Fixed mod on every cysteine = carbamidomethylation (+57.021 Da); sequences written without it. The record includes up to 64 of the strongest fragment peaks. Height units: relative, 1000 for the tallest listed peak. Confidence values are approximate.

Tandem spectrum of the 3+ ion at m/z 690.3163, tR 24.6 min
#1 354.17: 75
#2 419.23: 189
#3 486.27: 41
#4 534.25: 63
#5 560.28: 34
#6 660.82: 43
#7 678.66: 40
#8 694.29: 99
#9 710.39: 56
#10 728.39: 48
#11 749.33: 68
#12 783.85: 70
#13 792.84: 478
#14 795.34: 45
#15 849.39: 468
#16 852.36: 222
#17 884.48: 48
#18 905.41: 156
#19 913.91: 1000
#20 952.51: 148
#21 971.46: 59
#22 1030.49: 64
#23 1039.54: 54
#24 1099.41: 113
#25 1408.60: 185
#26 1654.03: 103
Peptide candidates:
  EIEISRLESCGTCN(deam)GSGAK [0.99]
Elemental formula: C81H137N25O34S2; Mass error: +3.4 ppm; Matched intensity: 85%; Observed mass: 2067.927 Da; Residues whose order the peaks leave open: E1-I2, L7-E8, S9-C10, G15-K19
Peak annotations:
mz,ion
419.23,y5+
534.25,y6+
694.29,y7+
795.34,y8+
852.36,y9+
1099.41,y11+
749.33,y14++
792.84,y15++
849.39,y16++
913.91,y17++
728.39,b6+
783.85,y15-H2O++
905.41,y17-NH3++
354.17,b3-H2O+
710.39,b6-H2O+
952.51,b8-H2O+
1039.54,b9-H2O+
486.27,int. EISR

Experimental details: Material from Arabidopsis thaliana was analysed. Conditions of this sample: material: rosette leaf, StrepTactin affinity eluate. The digestion used trypsin. Which instrument? Q Exactive.